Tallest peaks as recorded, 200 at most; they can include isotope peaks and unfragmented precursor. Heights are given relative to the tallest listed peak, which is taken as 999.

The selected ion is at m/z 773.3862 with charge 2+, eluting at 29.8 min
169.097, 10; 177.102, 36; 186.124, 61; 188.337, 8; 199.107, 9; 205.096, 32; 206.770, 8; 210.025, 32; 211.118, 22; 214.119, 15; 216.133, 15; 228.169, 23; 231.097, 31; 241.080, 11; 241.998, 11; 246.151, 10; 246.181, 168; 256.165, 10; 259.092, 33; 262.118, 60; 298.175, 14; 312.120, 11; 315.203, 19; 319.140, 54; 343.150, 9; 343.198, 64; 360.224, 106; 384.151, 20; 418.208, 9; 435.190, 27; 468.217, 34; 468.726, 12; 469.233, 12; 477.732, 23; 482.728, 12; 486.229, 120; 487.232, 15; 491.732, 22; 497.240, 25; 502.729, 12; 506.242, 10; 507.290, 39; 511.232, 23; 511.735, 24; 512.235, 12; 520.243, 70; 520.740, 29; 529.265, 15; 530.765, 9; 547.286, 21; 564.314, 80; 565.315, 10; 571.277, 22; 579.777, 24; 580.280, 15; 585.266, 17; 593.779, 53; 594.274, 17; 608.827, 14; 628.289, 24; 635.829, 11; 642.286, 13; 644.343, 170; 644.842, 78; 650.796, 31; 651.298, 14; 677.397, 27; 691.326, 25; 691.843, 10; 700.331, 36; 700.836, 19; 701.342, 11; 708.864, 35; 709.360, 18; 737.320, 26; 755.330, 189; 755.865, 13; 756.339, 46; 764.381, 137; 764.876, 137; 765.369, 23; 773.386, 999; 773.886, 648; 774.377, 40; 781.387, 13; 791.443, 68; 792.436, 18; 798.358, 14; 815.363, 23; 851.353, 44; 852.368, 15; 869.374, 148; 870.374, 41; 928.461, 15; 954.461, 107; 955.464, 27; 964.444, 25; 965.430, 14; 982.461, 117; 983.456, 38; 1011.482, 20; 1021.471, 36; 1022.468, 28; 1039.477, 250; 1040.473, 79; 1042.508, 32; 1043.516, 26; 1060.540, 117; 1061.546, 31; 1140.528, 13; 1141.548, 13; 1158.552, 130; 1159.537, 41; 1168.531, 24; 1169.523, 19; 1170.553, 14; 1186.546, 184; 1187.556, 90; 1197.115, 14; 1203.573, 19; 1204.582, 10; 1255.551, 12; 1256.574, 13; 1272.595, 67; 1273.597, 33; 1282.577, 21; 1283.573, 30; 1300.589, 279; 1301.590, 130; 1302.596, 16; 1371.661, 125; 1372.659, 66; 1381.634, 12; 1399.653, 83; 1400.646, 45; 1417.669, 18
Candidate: EEARPGDNIGFNVK
Certainty: secure, 99%
Calculated monoisotopic mass: 1544.7583 Da
Intensity explained: 88%
Backbone bonds with an ion: 11 of 13
Measured neutral mass: 1544.758 Da
Explained peaks: 177.102 is int(GF-CO), 186.124 is int(NV-CO), 205.096 is int(GF), 214.119 is int(NV), 228.169 is y2-H2O, 231.097 is a2, 241.080 is b2-H2O, 246.181 is y2, 259.092 is b2, 262.118 is int(FN), 312.120 is b3-H2O, 319.140 is int(GFN), 343.198 is y3-NH3, 360.224 is y3, 384.151 is int(PGDN), 418.208 is int(GFNV), 435.190 is b8++, 468.217 is b4-H2O, 482.728 is b9-H2O++, 486.229 is b4, 487.232 is b4 isotope, 491.732 is b9++, 507.290 is y4, 511.232 is b10-H2O++, 511.735 is b10-NH3++, 512.235 is b10-NH3++ isotope, 520.243 is b10++, 520.740 is b10++ isotope, 547.286 is y5-NH3, 564.314 is y5, 565.315 is y5 isotope, 585.266 is b11-NH3++, 593.779 is b11++, 608.827 is y11++, 635.829 is y12-NH3++, 642.286 is b12-NH3++, 644.343 is y12++, 644.842 is y12++ isotope, 650.796 is b12++, 651.298 is b12++ isotope, 677.397 is y6, 691.326 is b13-H2O++, 700.331 is b13++, 700.836 is b13++ isotope, 701.342 is b13++ 2nd isotope, 708.864 is y13++, 709.360 is y13++ isotope, 737.320 is b7-H2O, 755.330 is b7, 756.339 is b7 isotope, 764.381 is precursor-H2O++, 764.876 is precursor-H2O++ isotope, 773.386 is precursor++, 773.886 is precursor++ isotope, 791.443 is y7, 869.374 is b8, 870.374 is b8 isotope, 954.461 is a9, 955.464 is a9 isotope, 964.444 is b9-H2O, 965.430 is b9-NH3, 982.461 is b9, 1011.482 is a10, 1021.471 is b10-H2O, 1022.468 is b10-H2O isotope, 1039.477 is b10, 1040.473 is b10 isotope, 1060.540 is y10, 1061.546 is y10 isotope, 1158.552 is a11, 1168.531 is b11-H2O, 1186.546 is b11, 1187.556 is b11 isotope, 1272.595 is a12, 1273.597 is a12 isotope, 1282.577 is b12-H2O, 1283.573 is b12-NH3, 1300.589 is b12, 1301.590 is b12 isotope, 1302.596 is b12 2nd isotope, 1371.661 is a13, 1372.659 is a13 isotope, 1399.653 is b13, 1400.646 is b13 isotope

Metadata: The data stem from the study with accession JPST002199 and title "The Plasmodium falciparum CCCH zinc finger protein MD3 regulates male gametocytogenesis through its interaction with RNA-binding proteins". enzyme=trypsin. Ions fragmented via HCD.